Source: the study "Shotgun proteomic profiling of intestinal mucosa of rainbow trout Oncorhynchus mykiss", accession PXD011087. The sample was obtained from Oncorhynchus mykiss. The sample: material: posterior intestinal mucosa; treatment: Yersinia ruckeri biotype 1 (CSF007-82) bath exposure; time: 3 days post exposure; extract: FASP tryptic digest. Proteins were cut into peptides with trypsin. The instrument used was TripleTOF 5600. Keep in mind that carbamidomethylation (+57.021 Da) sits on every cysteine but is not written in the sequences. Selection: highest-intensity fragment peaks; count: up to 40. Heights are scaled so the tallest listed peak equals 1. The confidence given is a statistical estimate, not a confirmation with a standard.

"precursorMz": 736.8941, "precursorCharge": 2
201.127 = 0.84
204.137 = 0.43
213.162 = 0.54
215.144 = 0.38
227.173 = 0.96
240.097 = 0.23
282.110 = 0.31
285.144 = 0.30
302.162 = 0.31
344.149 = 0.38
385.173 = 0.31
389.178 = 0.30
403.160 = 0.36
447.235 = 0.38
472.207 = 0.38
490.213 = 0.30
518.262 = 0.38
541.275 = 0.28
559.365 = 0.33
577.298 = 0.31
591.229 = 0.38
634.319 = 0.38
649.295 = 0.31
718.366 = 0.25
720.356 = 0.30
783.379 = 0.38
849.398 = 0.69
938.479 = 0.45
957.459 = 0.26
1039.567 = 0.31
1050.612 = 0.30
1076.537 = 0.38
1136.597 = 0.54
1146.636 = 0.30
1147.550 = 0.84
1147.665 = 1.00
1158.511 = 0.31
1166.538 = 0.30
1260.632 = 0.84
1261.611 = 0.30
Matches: {"VILANLEAMAWNK": "90%"}
Mass error: -8.2 ppm
Matched intensity: 26%
Cleavages seen: 7 of 12
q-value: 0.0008
Residues whose order the peaks leave open: V1-I2, N5-L6, A8-M9, W11-K13
Identified fragments:
213.162	b2
447.235	y3
518.262	y4
720.356	y6
849.398	y7
1076.537	y9
1147.550	y10
1260.632	y11